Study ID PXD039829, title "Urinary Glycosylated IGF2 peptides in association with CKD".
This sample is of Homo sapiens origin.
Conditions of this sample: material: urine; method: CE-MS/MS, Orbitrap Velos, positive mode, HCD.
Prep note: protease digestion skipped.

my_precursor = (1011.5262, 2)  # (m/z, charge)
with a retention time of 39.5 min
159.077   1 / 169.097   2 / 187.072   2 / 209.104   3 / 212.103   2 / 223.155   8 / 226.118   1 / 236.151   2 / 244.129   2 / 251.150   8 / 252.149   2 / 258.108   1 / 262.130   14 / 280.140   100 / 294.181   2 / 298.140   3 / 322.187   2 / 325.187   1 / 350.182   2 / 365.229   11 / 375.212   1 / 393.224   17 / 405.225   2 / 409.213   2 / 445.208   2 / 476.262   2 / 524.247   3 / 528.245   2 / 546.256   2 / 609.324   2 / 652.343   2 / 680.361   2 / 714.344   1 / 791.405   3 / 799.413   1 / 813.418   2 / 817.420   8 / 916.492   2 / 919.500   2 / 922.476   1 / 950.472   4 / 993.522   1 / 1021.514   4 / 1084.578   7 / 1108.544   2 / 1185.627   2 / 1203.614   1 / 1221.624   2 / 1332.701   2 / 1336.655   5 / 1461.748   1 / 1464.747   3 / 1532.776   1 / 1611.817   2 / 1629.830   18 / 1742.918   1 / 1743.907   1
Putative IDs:
1. AAHLPAEFTPAVHASLDKF: 99%
Modifications: none | Monoisotopic mass: 2021.0371 Da | Precursor mass error: +0.4 ppm | Species: Homo sapiens | Precursor neutral mass: 2021.038 Da | Residues whose order the peaks leave open: A1-H3, P10-A11, S15-L16, K18-F19
Matched peaks:
ion	m/z
int. AS	159.077
int. PA	169.097
int. AH	209.104
int. HL-CO	223.155
int. DK	244.129
int. HL	251.150
a3	252.149
b3-H2O	262.130
b3	280.140
y2	294.181
int. PAE	298.140
int. AHL	322.187
a4	365.229
b4-H2O	375.212
b4	393.224
int. PAVH	405.225
y3	409.213
int. PAEF	445.208
int. PAVHA	476.262
int. PAEFT	546.256
y5	609.324
y6	680.361
y7-H2O	799.413
y7	817.420
y8	916.492
y10	1084.578
y11	1185.627
y12	1332.701
y13	1461.748
y14	1532.776
y15-H2O	1611.817
y15	1629.830
y16	1742.918
y16 isotope	1743.907